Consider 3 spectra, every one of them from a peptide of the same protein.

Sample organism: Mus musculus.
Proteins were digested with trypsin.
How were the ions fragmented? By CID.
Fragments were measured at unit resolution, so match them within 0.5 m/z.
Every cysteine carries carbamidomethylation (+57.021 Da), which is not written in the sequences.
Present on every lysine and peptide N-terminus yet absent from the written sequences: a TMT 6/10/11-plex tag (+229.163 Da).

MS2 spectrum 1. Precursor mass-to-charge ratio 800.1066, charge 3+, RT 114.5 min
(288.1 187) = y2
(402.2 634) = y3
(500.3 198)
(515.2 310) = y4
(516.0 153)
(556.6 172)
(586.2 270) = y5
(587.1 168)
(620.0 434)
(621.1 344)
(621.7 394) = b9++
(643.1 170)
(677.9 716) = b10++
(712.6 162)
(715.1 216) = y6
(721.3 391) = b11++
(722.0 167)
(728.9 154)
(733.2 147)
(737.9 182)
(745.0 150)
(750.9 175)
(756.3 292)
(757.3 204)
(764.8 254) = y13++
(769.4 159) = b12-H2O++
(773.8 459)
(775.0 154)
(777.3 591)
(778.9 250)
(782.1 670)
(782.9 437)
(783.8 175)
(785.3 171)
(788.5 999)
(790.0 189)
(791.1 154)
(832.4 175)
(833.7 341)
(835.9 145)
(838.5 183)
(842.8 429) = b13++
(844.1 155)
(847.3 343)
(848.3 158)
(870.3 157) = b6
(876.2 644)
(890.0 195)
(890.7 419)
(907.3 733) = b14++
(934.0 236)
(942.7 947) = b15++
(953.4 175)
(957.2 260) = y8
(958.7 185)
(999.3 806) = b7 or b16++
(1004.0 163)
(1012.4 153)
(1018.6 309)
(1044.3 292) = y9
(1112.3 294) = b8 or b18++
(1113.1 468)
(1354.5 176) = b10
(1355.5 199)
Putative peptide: VAVLEEELELSNQEALNLR (prob. 0.99)

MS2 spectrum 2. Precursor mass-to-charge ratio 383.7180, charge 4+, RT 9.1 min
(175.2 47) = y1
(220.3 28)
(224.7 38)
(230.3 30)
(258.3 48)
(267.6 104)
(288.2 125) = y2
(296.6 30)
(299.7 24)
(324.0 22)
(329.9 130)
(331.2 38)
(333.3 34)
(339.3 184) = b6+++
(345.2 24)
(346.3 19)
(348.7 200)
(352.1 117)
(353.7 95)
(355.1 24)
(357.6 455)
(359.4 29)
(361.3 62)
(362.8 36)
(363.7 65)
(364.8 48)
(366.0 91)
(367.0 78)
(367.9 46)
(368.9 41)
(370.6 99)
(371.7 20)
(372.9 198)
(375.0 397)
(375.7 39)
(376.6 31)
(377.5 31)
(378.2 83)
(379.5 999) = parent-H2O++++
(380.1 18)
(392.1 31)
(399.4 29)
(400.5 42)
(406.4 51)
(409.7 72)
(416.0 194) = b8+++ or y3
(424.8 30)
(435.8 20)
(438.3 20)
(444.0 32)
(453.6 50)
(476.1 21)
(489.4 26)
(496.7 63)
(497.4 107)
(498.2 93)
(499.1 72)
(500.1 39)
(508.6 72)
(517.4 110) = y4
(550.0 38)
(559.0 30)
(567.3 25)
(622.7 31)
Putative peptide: RREESQTQIR (prob. 0.95)

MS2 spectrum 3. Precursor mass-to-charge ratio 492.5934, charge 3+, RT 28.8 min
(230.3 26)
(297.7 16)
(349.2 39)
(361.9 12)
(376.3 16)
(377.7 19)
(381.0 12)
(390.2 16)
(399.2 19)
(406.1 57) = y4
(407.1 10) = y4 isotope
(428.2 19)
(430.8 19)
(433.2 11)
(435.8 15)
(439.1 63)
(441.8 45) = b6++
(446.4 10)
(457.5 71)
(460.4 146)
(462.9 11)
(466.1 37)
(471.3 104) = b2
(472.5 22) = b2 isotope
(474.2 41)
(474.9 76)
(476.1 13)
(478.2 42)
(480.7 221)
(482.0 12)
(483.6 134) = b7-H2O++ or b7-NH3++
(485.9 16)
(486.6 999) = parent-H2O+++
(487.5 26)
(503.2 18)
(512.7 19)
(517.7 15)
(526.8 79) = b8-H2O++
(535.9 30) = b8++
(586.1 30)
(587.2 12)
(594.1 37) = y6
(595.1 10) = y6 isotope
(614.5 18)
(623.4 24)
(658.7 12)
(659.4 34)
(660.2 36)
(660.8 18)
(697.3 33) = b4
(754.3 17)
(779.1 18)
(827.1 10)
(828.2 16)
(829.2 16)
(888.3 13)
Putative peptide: LQPEGQTSGSSR (prob. 0.99)

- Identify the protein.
  Liprin-alpha-3 (Ppfia3, P60469).

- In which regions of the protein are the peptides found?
  VAVLEEELELSNQEALNLR (181-199), RREESQTQIR (1027-1036), LQPEGQTSGSSR (1172-1183).

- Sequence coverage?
  3% (41 of 1194 residues).